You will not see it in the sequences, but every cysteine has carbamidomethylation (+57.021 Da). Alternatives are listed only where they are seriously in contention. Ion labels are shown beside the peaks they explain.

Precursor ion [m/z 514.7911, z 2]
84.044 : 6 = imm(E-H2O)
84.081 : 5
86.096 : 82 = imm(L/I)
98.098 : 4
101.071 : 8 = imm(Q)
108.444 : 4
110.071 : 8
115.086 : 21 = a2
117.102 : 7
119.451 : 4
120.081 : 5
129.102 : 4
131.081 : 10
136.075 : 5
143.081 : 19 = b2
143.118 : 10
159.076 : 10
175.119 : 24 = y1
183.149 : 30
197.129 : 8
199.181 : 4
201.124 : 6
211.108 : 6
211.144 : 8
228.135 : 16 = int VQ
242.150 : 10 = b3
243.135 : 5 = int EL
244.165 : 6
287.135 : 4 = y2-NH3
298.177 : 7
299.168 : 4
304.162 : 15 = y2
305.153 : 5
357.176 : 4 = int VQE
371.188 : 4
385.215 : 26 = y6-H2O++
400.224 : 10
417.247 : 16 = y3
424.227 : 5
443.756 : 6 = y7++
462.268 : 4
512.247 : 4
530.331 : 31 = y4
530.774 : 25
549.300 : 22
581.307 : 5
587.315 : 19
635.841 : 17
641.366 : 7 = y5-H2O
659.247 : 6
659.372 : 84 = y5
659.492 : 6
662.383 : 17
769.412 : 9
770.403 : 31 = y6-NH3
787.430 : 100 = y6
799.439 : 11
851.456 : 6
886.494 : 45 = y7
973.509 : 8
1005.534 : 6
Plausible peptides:
1. AAVQELLER (prob. 0.99)
Formula: C44H77N13O15 | Mass error: +1.4 ppm | Cleavages seen: 7 of 8 | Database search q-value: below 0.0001 | Protein: WD domain, G-beta repeat-containing protein (TGME49_248290, S8G9M5) | Position in protein: 2908-2916 | Order not shown by the fragments: none

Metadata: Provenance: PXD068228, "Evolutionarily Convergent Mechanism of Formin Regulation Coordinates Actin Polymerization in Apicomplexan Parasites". Species: Toxoplasma gondii ME49. Sample conditions: strain: ME49; extract: in-gel tryptic digest. The proteins had been digested by trypsin. Which instrument? Orbitrap Eclipse.